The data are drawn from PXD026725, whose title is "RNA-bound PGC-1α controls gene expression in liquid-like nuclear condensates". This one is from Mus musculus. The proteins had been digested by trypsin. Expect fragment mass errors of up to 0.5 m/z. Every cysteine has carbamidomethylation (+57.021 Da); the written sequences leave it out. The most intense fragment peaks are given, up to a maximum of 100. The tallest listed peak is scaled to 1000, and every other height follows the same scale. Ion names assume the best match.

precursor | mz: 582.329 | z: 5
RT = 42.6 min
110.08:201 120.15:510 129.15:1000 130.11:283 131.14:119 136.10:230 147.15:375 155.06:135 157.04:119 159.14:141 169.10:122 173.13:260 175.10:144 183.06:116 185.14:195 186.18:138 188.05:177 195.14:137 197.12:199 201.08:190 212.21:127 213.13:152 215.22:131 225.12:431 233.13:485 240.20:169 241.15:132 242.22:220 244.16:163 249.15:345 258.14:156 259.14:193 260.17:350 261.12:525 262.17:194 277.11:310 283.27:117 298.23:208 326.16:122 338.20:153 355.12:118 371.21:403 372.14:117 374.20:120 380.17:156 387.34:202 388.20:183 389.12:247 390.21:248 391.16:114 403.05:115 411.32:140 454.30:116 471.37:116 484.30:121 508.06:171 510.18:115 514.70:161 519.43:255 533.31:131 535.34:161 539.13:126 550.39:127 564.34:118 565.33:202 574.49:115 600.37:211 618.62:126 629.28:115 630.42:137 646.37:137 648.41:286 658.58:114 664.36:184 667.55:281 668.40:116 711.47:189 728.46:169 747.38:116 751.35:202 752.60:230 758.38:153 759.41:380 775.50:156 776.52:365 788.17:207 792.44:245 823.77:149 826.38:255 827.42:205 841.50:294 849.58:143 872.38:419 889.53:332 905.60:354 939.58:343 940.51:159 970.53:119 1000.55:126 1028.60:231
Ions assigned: 147.15: y1, 260.17: y2, 752.60: y14²⁺, 823.77: y16²⁺, 872.38: y17²⁺, 1028.60: y20²⁺, 201.08: b2, 519.43: b10²⁺, 129.15: y1-H2O, 183.06: b2-H2O, 173.13: a2, 371.21: y3-NH3 or y6²⁺, 788.17: y15²⁺ or b16²⁺
Peptide: EASLQEPPGKQPAAGLPGRPVSRVPQLK (firm, 99%)
Molecular formula: C128H215N39O38
Theoretical neutral mass: 2906.6090 Da
Matched intensity: 20%
Organism: Mus musculus
Order not fixed by the main ion series: E1-A2, S3-P8, G9-K10, G15-Q26